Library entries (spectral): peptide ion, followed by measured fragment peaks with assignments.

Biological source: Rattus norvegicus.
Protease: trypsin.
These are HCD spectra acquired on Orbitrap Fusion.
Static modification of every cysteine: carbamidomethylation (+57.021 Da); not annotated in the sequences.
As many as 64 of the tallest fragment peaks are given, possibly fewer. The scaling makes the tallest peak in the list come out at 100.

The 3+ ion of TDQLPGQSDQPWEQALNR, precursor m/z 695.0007
110.07 14
120.08 13
127.09 14
136.08 9
155.08 35
169.13 29
171.08 13
195.09 26
197.13 11
254.15 9
283.14 14
310.11 13
323.21 13
345.14 37 b(3)
375.72 39
402.25 11 y(3)
452.75 57
458.23 14 b(4)
461.25 9
473.28 10 y(4)
480.22 20
485.20 15
497.28 39
507.26 32 y(8)²⁺
554.30 100
566.33 13
601.34 15 y(5)
613.26 16
653.37 20
665.30 11
666.29 24
730.39 26 y(6)
736.34 9
749.35 15
750.43 38
751.42 30
765.41 62
779.38 30
780.37 27
807.45 40
813.38 15 y(14)²⁺
813.89 22 y(14)²⁺ iso1
850.46 23
891.43 11
899.44 9 y(7)-NH3
899.93 29
904.50 41
916.46 13 y(7)
920.48 14
921.47 20
921.96 15
926.44 10
926.96 11
934.95 12
935.45 44
998.01 11
998.50 15
1012.50 9
1012.99 17
1013.51 50 y(8)
1019.49 9
1020.50 9
1090.53 10
1091.53 12
Match confidence: 99%

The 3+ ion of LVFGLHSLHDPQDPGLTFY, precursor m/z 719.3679
120.08 100 Imm-F
133.04 12
136.08 23 Imm-Y
155.08 6 int(PG)
159.09 11
165.05 13
173.13 13 int(SL-CO)
182.08 30 y(1)
185.16 15 a(2)
201.12 6 int(SL)
213.16 10 b(2)
218.15 4
221.13 15 int(TF-CO)
226.12 4 int(PQ)
227.10 5
232.08 4
249.12 8 int(TF)
268.17 7 int(PGL)
329.15 23 y(2)
341.15 5 int(DPQ)
351.20 19
356.14 4
361.16 4
369.21 4 int(PGLT)
444.25 11
521.31 6
572.34 5
590.27 7
614.34 13
624.29 6
667.40 5 b(6)
672.86 6 b(12)²⁺
691.34 7
701.34 4
721.36 5 b(13)-H2O²⁺
730.37 40 b(13)²⁺
799.38 6
799.89 7
806.47 8
806.98 9
807.41 34 b(15)²⁺
831.47 4
849.94 10
850.46 9
863.02 4
863.51 5
863.95 11 b(16)²⁺
867.50 4 b(8)
898.53 6
905.47 25 b(17)-H2O²⁺
907.44 5
911.60 6
914.48 5
914.96 6
979.03 6
1004.56 5 b(9)
1041.60 20
1109.55 4
1110.54 5
1119.60 20 b(10)
1247.59 7
1344.71 5 b(12)
1459.73 21 b(13)
1461.71 5
Match confidence: 99%